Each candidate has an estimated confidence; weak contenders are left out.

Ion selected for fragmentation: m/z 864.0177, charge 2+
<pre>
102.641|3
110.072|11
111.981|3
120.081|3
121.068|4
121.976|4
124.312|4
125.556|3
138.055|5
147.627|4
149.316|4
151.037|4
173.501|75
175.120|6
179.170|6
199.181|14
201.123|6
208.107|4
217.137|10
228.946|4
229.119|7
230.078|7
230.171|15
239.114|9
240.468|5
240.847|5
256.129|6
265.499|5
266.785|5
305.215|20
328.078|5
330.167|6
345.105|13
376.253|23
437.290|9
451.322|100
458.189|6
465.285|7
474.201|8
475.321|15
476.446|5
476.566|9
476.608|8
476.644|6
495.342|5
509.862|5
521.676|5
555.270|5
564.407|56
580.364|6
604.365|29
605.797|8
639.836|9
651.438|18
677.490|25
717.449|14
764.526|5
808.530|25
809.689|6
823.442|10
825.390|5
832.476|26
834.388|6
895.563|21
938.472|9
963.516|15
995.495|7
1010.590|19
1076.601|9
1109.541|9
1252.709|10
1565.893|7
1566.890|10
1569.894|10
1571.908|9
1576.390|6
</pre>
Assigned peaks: [(201.123, "int. IS"), (229.119, "int. VE"), (305.215, "cleaved tag"), (376.253, "b1"), (451.322, "y1"), (475.321, "b2"), (564.407, "y2"), (604.365, "b3"), (651.438, "y3"), (717.449, "b4"), (764.526, "y4"), (832.476, "b5"), (895.563, "y5"), (963.516, "b6"), (1010.590, "y6"), (1076.601, "b7"), (1252.709, "y8")]
Top hit: (tmtpro)-AVELN(deam)MISLK(tmtpro)
How sure: 99%
Also possible: n/a
Mods: a TMTpro tag on the N-terminus, deamidation on N5 and a TMTpro tag on K10 | Monoisotopic mass: 1726.0196 Da | Matched intensity: 44% | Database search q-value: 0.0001 | From protein: Phosphoserine aminotransferase (Psat1, Q99K85) | Position in protein: 324-333 | Organism: Mus musculus | Order not shown by the fragments: none

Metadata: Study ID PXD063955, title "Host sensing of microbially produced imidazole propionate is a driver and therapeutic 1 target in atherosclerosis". Organism: Mus musculus. The enzyme used for digestion was trypsin. Fragment spectra were generated by HCD and measured on Orbitrap Fusion.